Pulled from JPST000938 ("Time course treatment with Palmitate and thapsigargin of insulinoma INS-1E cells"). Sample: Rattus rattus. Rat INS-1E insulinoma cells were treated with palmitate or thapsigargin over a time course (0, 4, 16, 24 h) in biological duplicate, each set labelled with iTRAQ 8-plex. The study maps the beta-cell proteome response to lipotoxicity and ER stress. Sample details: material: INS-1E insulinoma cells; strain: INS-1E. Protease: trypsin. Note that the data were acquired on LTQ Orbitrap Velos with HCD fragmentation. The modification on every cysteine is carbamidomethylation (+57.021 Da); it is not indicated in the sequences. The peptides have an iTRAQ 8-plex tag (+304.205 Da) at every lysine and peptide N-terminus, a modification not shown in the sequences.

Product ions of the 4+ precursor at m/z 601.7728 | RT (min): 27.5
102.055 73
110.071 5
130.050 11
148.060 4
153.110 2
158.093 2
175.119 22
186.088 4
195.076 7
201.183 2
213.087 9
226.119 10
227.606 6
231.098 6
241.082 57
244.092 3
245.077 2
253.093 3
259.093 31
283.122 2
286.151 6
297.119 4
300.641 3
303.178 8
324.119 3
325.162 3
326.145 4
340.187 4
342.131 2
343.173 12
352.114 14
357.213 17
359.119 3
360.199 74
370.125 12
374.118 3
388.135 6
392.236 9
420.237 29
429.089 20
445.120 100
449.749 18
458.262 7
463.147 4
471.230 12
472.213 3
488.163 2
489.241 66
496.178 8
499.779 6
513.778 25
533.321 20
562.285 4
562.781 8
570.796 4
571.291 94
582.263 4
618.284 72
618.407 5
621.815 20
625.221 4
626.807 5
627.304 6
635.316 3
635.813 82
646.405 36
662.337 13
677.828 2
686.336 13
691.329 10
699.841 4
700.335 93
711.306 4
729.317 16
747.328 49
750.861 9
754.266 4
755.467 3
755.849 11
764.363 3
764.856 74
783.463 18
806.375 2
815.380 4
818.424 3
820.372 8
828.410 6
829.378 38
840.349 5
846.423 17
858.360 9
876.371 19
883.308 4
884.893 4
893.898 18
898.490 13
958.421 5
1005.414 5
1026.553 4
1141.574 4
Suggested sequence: DLIHDQDEEEEEEEGQR
Probability correct: 0.99
Chemical formula: C90[13C]7H150N27[15N]O43; Bond coverage: 16 of 16; Source protein: NSFL1 cofactor p47 (Nsfl1c, O35987); Order not shown by the fragments: none
Marked peaks:
Imm-E	102.06
Imm-H	110.07
y1-NH3	158.09
y1	175.12
int(GQ)	186.09
int(EE-CO)	231.10
int(EE-H2O)	241.08
int(DQ)	244.09
int(DE)	245.08
int(HD)	253.09
int(EE)	259.09
y2-NH3	286.15
y5-H2O²⁺	300.64
y2	303.18
y3-NH3	343.17
int(DQD)	359.12
y3	360.20
int(EEE-H2O)	370.13
int(DEE)	374.12
int(EEE)	388.14
b4²⁺	392.24
b1	420.24
b5²⁺	449.75
y4-H2O	471.23
y4-NH3	472.21
int(DQDE)	488.16
y4	489.24
int(HDQD)	496.18
b6²⁺	513.78
b2	533.32
b7-H2O²⁺	562.29
b7-NH3²⁺	562.78
b7²⁺	571.29
y5	618.28
a3	618.41
b8-H2O²⁺	626.81
b8-NH3²⁺	627.30
b8²⁺	635.81
b3	646.41
b9-H2O²⁺	691.33
b9²⁺	700.34
y6-H2O	729.32
y6	747.33
a4	755.47
b10-H2O²⁺	755.85
b10²⁺	764.86
b4	783.46
b11-H2O²⁺	820.37
b11²⁺	829.38
y7-H2O	858.36
y7	876.37
b12-H2O²⁺	884.89
b12²⁺	893.90
b5	898.49
b13²⁺	958.42
y8	1005.41
b6	1026.55
b7	1141.57